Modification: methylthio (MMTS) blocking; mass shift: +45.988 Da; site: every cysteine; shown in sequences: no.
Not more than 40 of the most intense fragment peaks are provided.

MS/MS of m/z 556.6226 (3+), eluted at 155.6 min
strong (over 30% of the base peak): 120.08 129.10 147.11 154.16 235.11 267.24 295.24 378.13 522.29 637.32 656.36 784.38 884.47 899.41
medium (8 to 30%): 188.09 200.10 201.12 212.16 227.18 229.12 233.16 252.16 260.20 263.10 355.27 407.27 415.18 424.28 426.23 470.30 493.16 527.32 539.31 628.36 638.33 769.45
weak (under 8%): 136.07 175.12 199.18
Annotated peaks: 120.08 (F immonium) | 129.10 (y1-H2O) | 147.11 (y1) | 199.18 (LL-CO internal) | 201.12 (LD-CO internal) | 227.18 (LL internal) | 229.12 (LD internal) | 235.11 (DF-CO internal) | 260.20 (y2) | 263.10 (DF internal) | 355.27 (b3) | 378.13 (DFD internal) | 407.27 (y3) | 415.18 (LDGE internal) | 470.30 (b4) | 493.16 (DFDD internal) | 522.29 (y4) | 527.32 (b5) | 628.36 (a6) | 637.32 (y5) | 656.36 (b6) | 769.45 (b7) | 784.38 (y6) | 884.47 (b8) | 899.41 (y7)
Rank 1: KLLDGELDFDDFLK
Posterior probability: 99%
Alternatives: n/a
Theoretical neutral mass: 1666.8454 Da | Precursor error: +0.3 ppm | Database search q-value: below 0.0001 | Protein match: DNA-directed RNA polymerase III subunit RPC2 (RET1, P22276) | Position in protein: 629-642 | Organism: Saccharomyces cerevisiae

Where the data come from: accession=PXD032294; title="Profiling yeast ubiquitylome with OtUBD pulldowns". Derived from Saccharomyces cerevisiae. The sample: material: whole cell lysate, affinity pulldown eluate; medium: YPD; time: mid-exponential phase. Proteins were proteolysed with trypsin. Note that the instrument was Q Exactive.